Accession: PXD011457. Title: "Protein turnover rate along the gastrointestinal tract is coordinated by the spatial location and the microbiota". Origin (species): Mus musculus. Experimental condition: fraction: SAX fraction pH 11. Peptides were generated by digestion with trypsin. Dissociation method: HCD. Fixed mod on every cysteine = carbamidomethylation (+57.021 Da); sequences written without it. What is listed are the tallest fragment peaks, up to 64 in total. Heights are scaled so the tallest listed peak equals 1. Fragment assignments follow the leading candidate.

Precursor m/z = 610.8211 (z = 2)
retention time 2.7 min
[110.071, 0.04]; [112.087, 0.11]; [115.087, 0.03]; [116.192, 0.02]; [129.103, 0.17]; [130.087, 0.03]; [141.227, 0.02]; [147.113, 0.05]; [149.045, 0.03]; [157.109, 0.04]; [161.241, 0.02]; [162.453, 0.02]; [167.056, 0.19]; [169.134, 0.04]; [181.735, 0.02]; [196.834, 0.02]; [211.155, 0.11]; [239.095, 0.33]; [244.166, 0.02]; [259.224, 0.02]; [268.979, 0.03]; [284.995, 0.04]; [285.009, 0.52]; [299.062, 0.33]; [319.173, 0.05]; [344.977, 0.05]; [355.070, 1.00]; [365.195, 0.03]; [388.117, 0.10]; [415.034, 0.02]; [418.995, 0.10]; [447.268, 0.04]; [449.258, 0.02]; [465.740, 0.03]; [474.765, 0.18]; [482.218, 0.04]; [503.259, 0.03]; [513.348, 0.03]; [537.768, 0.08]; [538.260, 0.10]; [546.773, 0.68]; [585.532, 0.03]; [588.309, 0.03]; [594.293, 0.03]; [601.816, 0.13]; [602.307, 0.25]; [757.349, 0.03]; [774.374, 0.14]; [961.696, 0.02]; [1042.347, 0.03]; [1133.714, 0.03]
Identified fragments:
112.087: imm R-NH3
129.103: y1-H2O
130.087: y1-NH3
147.113: y1
447.268: y4
465.740: b9++
537.768: b11++
588.309: b6
601.816: p-H2O++
602.307: p-NH3++
757.349: b8-NH3
774.374: b8
Candidate: RVTSGSADRGSK
Assignment confidence: 0.90
Alternative assignments: none found
Mods: none; Molecular formula: C47H85N19O19; Theoretical neutral mass: 1219.6269 Da; Error: +0.6 ppm; Share of listed intensity explained: 20%; Backbone bonds with an ion: 4 of 11; Source protein: Cytokine-like nuclear factor N-PAC (Glyr1, Q922P9); Protein positions: 146-157; Protein's organism: Mus musculus; Measured neutral mass: 1219.628 Da; Order taken from the database: R1-S6, A7-D8, G10-S11